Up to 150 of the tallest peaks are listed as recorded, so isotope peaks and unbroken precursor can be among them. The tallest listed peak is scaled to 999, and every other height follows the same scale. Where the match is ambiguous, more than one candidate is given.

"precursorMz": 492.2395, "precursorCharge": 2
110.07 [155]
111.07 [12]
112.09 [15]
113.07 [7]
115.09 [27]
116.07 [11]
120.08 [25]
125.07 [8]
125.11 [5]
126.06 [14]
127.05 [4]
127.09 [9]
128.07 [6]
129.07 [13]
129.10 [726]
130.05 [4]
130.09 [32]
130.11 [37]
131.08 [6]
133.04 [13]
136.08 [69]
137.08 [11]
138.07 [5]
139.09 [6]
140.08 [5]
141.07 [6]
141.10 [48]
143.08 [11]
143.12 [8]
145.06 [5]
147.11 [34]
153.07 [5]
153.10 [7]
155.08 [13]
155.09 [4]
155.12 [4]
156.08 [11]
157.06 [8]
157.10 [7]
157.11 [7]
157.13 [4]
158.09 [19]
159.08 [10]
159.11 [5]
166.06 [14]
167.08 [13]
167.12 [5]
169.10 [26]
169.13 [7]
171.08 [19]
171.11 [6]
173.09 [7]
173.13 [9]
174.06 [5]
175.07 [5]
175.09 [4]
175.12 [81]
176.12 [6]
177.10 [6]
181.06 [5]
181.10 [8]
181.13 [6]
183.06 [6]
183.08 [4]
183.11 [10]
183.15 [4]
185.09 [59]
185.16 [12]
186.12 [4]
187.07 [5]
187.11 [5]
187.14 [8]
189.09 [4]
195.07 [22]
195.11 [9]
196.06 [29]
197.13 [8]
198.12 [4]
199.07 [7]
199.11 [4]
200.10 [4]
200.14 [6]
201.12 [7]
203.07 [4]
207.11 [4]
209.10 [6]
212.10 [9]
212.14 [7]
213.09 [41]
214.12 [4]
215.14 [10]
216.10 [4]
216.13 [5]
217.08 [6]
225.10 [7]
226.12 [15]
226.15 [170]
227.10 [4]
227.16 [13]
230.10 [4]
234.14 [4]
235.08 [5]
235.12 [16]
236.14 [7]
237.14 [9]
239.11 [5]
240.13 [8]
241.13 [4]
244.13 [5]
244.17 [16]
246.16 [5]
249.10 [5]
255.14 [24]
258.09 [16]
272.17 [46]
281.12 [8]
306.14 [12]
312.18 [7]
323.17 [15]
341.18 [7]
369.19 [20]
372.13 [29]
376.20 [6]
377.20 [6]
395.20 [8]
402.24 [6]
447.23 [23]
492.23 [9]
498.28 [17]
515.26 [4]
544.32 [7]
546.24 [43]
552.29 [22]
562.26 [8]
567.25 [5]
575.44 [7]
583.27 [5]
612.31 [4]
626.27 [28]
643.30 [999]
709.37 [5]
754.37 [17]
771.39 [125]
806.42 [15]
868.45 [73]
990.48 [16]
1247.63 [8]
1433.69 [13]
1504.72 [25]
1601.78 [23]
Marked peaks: y1 = 175.12; y2 = 272.17; y4 = 546.24; y5 = 643.30; y6 = 771.39; y7 = 868.45; b2 = 213.09; b3 = 341.18; y1-H2O = 157.11; y1-NH3 = 158.09; y2-NH3 = 255.14; y3-NH3 = 369.19; y5-NH3 = 626.27; y6-NH3 = 754.37; b2-H2O = 195.07; b3-H2O = 323.17; a2 = 185.09; internal NP = 212.10; internal PK = 226.15; internal PC(cam)-CO = 230.10; internal PC(cam) = 258.09; internal PC(cam)N = 372.13; imm(R-NH3) = 112.09; imm(C(cam)) = 133.04; y1 isotope = 176.12; internal PK isotope = 227.16
ID: DPKPC(cam)NPR (near certain)
Elemental formula: C40H66N14O13S
Monoisotopic mass: 982.4654 Da
Error: -1.0 ppm
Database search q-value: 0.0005
Precursor neutral mass: 982.464 Da
Peptide ends: one end was not made by the enzyme

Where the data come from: Species in the dataset: Spodoptera frugiperda and Trichoplusia ni. Recorded for this sample: strain: Sf21; material: cells; extract: tryptic peptides, high pH reversed-phase prefractionated; method: MaxQuant Andromeda peak list, HCD FTMS. Protease for the digest: trypsin. Note that fragments of known charge are reported as if singly charged.